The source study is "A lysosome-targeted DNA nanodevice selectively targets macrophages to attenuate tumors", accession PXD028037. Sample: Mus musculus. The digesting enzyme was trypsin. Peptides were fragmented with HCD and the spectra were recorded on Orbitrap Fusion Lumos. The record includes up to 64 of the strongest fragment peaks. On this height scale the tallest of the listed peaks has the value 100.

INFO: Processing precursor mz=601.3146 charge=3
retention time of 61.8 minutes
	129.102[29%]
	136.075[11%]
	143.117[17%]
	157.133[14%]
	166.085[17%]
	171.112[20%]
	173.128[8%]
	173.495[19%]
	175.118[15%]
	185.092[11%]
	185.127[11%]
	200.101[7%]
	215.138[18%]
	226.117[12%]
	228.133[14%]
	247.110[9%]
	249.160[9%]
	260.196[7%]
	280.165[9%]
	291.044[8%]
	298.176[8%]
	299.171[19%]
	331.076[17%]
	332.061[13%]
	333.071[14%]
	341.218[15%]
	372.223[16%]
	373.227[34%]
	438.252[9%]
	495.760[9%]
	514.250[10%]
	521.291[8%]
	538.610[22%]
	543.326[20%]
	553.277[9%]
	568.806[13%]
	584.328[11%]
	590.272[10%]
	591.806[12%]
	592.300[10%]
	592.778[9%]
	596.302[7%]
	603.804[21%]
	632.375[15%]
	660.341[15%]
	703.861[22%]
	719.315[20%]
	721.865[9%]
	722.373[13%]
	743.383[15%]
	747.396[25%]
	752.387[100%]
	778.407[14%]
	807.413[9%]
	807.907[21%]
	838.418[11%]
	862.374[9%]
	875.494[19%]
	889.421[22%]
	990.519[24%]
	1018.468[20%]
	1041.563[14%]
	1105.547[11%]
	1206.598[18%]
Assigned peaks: 175.118 = y1; 632.375 = y6; 747.396 = y7; 875.494 = y8; 438.252 = y8++; 990.519 = y9; 495.760 = y9++; 1105.547 = y10; 553.277 = y10++; 1206.598 = y11; 603.804 = y11++; 660.341 = y12++; 703.861 = y13++; 752.387 = y14++; 171.112 = b2; 299.171 = b3; 743.383 = y14-H2O++; 807.413 = y15-H2O++; 807.907 = y15-NH3++; 143.117 = a2; 185.092 = internal PS; 200.101 = internal AQ; 215.138 = internal IT; 226.117 = internal QP; 280.165 = internal PSI-H2O; 298.176 = internal PSI; 514.250 = internal PSITD
Suggested sequence: VAQPSITDN(deam)KDGTVTVR, secure, 99%
PTMs: deamidation on N9; Mass error: +0.1 ppm; Bond coverage: 11 of 16; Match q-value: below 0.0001; Organism: Mus musculus; Order taken from the database: V1-A2, G12-V16